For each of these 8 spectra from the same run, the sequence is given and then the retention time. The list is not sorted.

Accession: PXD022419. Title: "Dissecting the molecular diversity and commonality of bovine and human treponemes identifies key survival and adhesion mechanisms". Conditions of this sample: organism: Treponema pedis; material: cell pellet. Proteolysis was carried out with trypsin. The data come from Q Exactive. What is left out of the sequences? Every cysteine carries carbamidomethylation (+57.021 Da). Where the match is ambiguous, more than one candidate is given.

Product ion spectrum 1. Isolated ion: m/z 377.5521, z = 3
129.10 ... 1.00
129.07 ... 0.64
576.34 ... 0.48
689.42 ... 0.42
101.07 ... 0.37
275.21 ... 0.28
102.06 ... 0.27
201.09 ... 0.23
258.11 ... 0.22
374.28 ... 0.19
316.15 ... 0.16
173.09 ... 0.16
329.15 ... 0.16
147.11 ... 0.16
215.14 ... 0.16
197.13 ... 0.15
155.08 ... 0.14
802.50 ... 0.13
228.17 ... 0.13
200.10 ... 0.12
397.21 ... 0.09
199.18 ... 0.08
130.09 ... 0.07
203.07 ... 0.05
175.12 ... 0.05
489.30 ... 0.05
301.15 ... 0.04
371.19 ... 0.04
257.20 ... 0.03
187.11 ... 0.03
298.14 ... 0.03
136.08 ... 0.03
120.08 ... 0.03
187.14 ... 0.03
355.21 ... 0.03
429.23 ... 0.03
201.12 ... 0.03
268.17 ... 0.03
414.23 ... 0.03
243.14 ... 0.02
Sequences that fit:
1. AGAEIISDVKK	very strong, 99%
Peak labels:
m/z 147.11: y1
m/z 275.21: y2
m/z 374.28: y3
m/z 489.30: y4
m/z 576.34: y5
m/z 689.42: y6
m/z 129.07: b2
m/z 200.10: b3
m/z 329.15: b4
m/z 129.10: y1-H2O
m/z 130.09: y1-NH3
m/z 257.20: y2-H2O
m/z 101.07: a2
m/z 301.15: a4
m/z 173.09: AE-CO internal
m/z 201.09: AE internal
m/z 201.12: IS internal
m/z 203.07: SD internal
m/z 215.14: EI-CO internal
m/z 228.17: VK internal
m/z 243.14: EI internal
m/z 258.11: GAE internal
m/z 298.14: ISD-H2O internal
m/z 316.15: ISD internal
m/z 371.19: GAEI internal
m/z 102.06: imm E
Recorded at 27.6 min

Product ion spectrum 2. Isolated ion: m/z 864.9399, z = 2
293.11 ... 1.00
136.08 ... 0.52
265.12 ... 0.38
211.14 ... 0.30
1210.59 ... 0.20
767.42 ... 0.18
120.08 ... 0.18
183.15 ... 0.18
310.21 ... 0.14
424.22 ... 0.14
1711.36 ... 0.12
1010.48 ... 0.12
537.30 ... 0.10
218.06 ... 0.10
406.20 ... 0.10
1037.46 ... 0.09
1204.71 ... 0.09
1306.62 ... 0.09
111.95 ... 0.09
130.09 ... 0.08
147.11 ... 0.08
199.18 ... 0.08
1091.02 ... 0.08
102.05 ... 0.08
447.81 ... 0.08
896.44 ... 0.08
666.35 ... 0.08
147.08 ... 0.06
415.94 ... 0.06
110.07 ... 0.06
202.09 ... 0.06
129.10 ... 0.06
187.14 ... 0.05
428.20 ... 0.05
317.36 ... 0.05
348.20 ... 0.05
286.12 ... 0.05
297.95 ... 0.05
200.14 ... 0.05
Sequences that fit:
1. YEIISLNETELGGYK	very strong, 99%
Peak labels:
m/z 147.11: y1
m/z 424.22: y4
m/z 537.30: y5
m/z 666.35: y6
m/z 896.44: y8
m/z 1010.48: y9
m/z 1210.59: y11
m/z 293.11: b2
m/z 406.20: b3
m/z 129.10: y1-H2O
m/z 130.09: y1-NH3
m/z 265.12: a2
m/z 102.05: imm E
m/z 136.08: imm Y
Recorded at 55.4 min

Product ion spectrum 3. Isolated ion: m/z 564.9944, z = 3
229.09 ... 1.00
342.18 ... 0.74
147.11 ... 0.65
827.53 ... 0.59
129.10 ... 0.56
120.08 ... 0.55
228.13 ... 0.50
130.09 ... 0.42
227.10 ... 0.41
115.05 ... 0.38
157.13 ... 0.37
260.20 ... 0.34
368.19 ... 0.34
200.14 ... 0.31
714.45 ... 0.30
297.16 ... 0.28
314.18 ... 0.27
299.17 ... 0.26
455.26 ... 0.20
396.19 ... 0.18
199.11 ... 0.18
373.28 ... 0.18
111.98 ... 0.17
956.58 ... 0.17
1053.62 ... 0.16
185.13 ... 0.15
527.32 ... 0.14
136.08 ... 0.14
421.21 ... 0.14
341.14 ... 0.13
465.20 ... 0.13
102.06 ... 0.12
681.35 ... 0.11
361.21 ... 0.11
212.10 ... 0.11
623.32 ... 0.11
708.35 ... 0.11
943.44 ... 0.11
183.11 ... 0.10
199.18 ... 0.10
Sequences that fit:
1. GGNIALNPELNNLIIK	very strong, 99%
Peak labels:
m/z 147.11: y1
m/z 260.20: y2
m/z 373.28: y3
m/z 714.45: y6
m/z 827.53: y7
m/z 956.58: y8
m/z 527.32: y9 2+
m/z 115.05: b2
m/z 229.09: b3
m/z 342.18: b4
m/z 129.10: y1-H2O
m/z 130.09: y1-NH3
m/z 396.19: b5-NH3
m/z 623.32: b7-NH3
m/z 314.18: a4
m/z 157.13: IA-CO internal
m/z 185.13: IA internal
m/z 199.11: PE-CO internal
m/z 200.14: NI-CO internal
m/z 212.10: NP internal
m/z 227.10: PE internal
m/z 228.13: NI internal
m/z 299.17: NIA internal
m/z 341.14: NPE internal
m/z 455.26: LNNL internal
m/z 102.06: imm E
Recorded at 57.7 min

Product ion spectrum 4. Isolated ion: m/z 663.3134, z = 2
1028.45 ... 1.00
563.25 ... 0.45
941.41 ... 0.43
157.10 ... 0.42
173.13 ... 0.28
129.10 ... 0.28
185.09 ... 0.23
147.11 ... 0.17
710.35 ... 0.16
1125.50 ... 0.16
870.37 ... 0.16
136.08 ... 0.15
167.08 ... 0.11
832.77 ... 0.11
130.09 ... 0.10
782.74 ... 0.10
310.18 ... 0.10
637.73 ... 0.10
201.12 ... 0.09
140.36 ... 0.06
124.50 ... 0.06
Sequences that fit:
1. LSPSACNSQAYK	very strong, 99%
Peak labels:
m/z 147.11: y1
m/z 310.18: y2
m/z 710.35: y6
m/z 870.37: y7
m/z 941.41: y8
m/z 1028.45: y9
m/z 1125.50: y10
m/z 563.25: y10 2+
m/z 201.12: b2
m/z 129.10: y1-H2O
m/z 130.09: y1-NH3
m/z 173.13: a2
m/z 157.10: SP-CO internal
m/z 167.08: SP-H2O internal
m/z 185.09: SP internal
m/z 136.08: imm Y
Recorded at 22.5 min

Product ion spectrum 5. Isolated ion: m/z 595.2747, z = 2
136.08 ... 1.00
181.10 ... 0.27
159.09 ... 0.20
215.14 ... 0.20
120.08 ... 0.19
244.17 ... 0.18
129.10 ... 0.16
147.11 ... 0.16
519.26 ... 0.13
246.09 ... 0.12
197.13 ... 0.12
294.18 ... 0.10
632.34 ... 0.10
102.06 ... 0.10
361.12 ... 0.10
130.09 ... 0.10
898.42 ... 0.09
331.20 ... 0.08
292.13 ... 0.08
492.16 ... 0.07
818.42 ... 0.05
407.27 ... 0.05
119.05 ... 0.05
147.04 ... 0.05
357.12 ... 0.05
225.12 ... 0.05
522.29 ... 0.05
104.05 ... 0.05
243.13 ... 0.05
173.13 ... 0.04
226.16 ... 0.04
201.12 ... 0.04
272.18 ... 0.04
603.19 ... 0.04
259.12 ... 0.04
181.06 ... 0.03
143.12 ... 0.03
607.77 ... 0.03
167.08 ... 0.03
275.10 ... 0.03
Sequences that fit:
1. YQMNMDLFK	very strong, 99%
Peak labels:
m/z 147.11: y1
m/z 294.18: y2
m/z 407.27: y3
m/z 522.29: y4
m/z 898.42: y7
m/z 292.13: b2
m/z 129.10: y1-H2O
m/z 130.09: y1-NH3
m/z 275.10: b2-NH3
m/z 246.09: MN internal
m/z 361.12: NMD internal
m/z 492.16: MNMD internal
m/z 104.05: imm M
m/z 120.08: imm F
m/z 136.08: imm Y
Recorded at 51.3 min

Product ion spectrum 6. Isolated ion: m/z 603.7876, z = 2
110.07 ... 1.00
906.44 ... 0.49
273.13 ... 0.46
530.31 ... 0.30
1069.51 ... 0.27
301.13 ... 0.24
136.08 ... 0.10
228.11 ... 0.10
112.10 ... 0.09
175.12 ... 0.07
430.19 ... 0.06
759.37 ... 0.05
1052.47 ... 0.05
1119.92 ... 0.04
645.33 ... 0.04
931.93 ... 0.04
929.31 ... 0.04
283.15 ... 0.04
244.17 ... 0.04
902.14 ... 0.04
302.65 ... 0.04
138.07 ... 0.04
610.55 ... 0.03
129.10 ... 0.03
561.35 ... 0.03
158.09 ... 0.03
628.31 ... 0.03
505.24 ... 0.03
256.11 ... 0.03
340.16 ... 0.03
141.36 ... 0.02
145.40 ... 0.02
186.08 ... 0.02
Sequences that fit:
1. HYFNDGVQAR	very strong, 99%
Peak labels:
m/z 175.12: y1
m/z 530.31: y5
m/z 645.33: y6
m/z 759.37: y7
m/z 906.44: y8
m/z 1069.51: y9
m/z 301.13: b2
m/z 158.09: y1-NH3
m/z 628.31: y6-NH3
m/z 1052.47: y9-NH3
m/z 430.19: b3-H2O
m/z 273.13: a2
m/z 110.07: imm H
m/z 136.08: imm Y
Recorded at 28.1 min

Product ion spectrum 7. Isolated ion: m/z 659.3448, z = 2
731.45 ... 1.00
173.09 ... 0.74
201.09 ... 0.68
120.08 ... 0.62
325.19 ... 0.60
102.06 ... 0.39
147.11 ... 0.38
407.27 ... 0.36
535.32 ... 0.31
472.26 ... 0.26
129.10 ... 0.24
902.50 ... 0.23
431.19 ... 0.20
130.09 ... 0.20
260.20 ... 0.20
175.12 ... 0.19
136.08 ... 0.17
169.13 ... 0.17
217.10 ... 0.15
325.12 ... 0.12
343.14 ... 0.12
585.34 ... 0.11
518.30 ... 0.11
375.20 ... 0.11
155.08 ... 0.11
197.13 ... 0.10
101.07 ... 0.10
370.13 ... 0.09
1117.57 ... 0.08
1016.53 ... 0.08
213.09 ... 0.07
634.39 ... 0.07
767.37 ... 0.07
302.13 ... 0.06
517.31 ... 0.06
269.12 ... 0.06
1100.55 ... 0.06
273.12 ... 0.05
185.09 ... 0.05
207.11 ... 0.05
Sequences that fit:
1. AETNGNPVQFLK	very strong, 99%
Peak labels:
m/z 147.11: y1
m/z 260.20: y2
m/z 407.27: y3
m/z 535.32: y4
m/z 634.39: y5
m/z 731.45: y6
m/z 201.09: b2
m/z 302.13: b3
m/z 129.10: y1-H2O
m/z 130.09: y1-NH3
m/z 517.31: y4-H2O
m/z 518.30: y4-NH3
m/z 173.09: a2
m/z 169.13: PV-CO internal
m/z 197.13: PV internal
m/z 269.12: GNP internal
m/z 273.12: TNG internal
m/z 325.19: PVQ internal
m/z 375.20: VQF internal
m/z 472.26: PVQF internal
m/z 585.34: PVQFL internal
m/z 101.07: imm Q
m/z 102.06: imm E
m/z 120.08: imm F
Recorded at 40.6 min

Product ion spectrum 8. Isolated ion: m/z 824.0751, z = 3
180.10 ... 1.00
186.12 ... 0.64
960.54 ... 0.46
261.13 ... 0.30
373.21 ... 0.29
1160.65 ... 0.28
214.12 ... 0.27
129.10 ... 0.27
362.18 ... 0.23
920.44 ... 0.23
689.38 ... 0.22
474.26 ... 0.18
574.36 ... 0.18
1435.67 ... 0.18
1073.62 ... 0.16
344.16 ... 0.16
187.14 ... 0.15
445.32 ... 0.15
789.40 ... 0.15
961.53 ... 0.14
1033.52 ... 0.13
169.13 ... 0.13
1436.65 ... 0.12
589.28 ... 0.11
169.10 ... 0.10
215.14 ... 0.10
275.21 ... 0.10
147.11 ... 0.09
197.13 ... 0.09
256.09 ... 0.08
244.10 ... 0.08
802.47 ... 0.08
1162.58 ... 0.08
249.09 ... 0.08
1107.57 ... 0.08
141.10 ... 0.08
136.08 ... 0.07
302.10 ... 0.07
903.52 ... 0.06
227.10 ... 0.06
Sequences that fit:
1. IM[+15.9949]TIETADSANM[+15.9949]SIGTIDEGLKK	very strong, 99%
Peak labels:
m/z 147.11: y1
m/z 275.21: y2
m/z 445.32: y4
m/z 574.36: y5
m/z 689.38: y6
m/z 802.47: y7
m/z 903.52: y8
m/z 960.54: y9
m/z 1073.62: y10
m/z 1160.65: y11
m/z 261.13: b2
m/z 362.18: b3
m/z 129.10: y1-H2O
m/z 197.13: b2-CH4SO
m/z 344.16: b3-H2O
m/z 302.10: DEG internal
Another precursor seems to contribute: NVGSEEIMSIDTPEK (2+), giving b2 214.12, y3 373.21, y4 474.26, y5 589.28, y7 789.40, y8 920.44, y13 1435.67
Recorded at 42.9 min